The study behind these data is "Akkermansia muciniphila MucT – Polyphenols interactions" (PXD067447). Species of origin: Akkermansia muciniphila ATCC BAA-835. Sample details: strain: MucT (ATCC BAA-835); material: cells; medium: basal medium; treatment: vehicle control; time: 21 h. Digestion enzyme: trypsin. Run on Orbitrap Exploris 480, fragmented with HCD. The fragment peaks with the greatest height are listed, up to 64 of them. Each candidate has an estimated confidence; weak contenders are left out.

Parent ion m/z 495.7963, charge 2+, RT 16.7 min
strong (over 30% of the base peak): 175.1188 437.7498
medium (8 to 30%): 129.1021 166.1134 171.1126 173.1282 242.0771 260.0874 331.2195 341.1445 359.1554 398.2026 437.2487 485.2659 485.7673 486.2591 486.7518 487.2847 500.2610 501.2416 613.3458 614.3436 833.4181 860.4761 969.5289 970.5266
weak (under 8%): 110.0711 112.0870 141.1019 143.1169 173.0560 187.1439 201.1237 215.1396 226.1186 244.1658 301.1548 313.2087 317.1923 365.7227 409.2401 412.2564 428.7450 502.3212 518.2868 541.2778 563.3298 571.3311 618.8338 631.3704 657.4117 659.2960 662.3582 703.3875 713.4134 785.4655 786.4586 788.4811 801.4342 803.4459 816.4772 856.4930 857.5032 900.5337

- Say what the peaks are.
    175.1188 y(1)
  860.4761 y(7)-NH3
  487.2847 p-NH3++
  171.1126 b(2)
  112.0870 immonium R-NH3
  788.4811 a(7)
  563.3298 y(4)
  703.3875 b(6)
  803.4459 y(6)-NH3
  816.4772 b(7)
  244.1658 a(3)
  143.1169 a(2)

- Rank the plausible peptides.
  IGTRFQIR (confidence 0.95)

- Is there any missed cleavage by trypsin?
  1, located after R4.